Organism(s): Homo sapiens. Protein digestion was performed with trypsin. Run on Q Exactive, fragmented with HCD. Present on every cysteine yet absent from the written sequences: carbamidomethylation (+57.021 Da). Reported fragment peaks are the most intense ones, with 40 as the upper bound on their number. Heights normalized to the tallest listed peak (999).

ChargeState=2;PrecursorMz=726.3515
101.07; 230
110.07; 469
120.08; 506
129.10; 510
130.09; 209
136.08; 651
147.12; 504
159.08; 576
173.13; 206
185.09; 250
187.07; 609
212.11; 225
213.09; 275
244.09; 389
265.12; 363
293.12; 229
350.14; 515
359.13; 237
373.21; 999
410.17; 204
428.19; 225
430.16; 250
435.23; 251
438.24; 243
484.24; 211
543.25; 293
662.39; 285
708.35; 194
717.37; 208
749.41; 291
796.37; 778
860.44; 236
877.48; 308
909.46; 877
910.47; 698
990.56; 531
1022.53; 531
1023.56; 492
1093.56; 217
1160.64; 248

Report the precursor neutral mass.
It comes to 1450.688 Da, via (m/z − 1.00728) × 2.

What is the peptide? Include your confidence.
DAGDALIYMEPEK (confidence 0.99)

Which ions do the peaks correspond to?
129.10 [y1-H2O]; 130.09 [y1-NH3]; 136.08 [immonium Y]; 147.12 [y1]; 159.08 [a2]; 187.07 [b2]; 244.09 [b3]; 359.13 [b4]; 373.21 [y3]; 430.16 [b5]; 484.24 [y4-H2O]; 543.25 [b6]; 796.37 [y6]; 909.46 [y7]; 1022.53 [y8]; 1093.56 [y9]

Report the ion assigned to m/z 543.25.
The signal at m/z 543.25 corresponds to b6, namely the first 6 residues (DAGDAL), charge 1+.